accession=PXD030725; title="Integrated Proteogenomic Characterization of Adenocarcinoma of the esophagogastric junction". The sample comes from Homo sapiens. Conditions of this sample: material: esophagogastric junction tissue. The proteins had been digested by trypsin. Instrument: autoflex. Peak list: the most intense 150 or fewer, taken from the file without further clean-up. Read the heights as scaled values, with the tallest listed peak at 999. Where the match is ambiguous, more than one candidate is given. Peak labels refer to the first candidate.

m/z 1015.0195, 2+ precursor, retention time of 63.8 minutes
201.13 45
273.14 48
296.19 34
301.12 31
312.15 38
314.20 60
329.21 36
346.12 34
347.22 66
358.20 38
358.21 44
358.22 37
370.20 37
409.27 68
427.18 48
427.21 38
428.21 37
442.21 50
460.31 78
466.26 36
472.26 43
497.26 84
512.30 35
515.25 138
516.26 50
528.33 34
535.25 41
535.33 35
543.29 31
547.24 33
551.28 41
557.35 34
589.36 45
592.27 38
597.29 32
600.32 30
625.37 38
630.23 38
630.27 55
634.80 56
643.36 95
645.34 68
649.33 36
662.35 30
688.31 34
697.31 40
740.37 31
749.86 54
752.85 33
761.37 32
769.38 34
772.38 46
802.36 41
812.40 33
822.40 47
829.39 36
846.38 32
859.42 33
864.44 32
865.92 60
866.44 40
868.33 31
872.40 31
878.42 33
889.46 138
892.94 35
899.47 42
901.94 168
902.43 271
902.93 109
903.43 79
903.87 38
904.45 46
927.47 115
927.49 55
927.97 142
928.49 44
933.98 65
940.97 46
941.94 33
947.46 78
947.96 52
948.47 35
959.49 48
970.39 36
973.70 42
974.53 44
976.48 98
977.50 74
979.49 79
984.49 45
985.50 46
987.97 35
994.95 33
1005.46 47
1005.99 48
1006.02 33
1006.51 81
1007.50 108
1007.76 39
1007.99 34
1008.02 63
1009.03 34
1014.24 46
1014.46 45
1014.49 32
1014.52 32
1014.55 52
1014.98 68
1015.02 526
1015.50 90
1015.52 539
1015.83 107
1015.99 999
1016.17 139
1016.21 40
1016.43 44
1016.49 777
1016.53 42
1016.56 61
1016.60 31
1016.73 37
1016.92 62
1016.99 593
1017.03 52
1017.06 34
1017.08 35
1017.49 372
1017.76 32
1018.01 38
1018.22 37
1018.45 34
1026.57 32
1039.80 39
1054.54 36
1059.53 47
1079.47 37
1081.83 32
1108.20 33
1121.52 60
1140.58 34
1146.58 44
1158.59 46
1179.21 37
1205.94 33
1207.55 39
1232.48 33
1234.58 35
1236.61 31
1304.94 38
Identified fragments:
y(3): 347.22
y(4): 460.31
y(5): 589.36
y(8): 889.46
y(9): 976.48
y(17)++: 901.94
b(5): 528.33
b(6): 643.36
b(11): 1140.58
y(3)-H2O: 329.21
y(9)-NH3: 959.49
y(17)-H2O++: 892.94
b(4)-H2O: 409.27
precursor-H2O++: 1006.02
precursor-NH3++: 1006.51
precursor++: 1015.02
TDE internal: 346.12
y(17)++ 13C: 902.43
y(17)++ 13C2: 902.93
y(17)++ 13C3: 903.43
precursor++ 13C: 1015.52
Peptide candidates:
  LISLTDEN(-17.03)ALSGNEELTVK: 0.35
  none of these: 0.65